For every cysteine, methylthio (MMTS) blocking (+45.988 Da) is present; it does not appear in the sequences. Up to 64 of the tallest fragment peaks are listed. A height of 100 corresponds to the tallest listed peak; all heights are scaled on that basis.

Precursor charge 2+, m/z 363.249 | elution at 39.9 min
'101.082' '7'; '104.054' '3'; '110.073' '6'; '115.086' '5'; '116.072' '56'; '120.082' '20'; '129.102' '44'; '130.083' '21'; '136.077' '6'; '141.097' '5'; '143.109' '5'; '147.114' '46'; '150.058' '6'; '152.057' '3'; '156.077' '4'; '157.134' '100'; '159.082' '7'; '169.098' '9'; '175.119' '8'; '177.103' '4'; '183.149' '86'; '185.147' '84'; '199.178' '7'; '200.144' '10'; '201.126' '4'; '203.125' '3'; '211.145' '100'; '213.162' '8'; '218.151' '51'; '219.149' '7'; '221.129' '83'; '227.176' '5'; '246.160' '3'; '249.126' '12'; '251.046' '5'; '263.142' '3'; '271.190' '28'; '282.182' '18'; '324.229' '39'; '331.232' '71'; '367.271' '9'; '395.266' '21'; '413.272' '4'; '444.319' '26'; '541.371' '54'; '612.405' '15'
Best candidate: IAPIIAK, 99%
Modifications: none; Formula: C35H64N8O8; Theoretical neutral mass: 724.4847 Da; Intensity explained: 47%; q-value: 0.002; Protein: Hsp70-interacting protein 1 (LOC102586309, M1A0W0); Protein positions: 408-414; Species: Solanum tuberosum; Observed mass: 724.483 Da; Stretches of unproven order: none
Peak labels: {"157.134": "a2", "331.232": "y3", "541.371": "y5", "218.151": "y2", "147.114": "y1", "129.102": "y1-H2O", "324.229": "internal PII", "271.190": "y5²⁺", "444.319": "y4", "395.266": "b4", "282.182": "b3", "612.405": "y6", "367.271": "a4", "201.126": "y2-NH3"}

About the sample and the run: Origin (species): Solanum tuberosum. Recorded for this sample: material: tuber tissue. Proteins were digested with trypsin. The spectra were recorded on Q Exactive.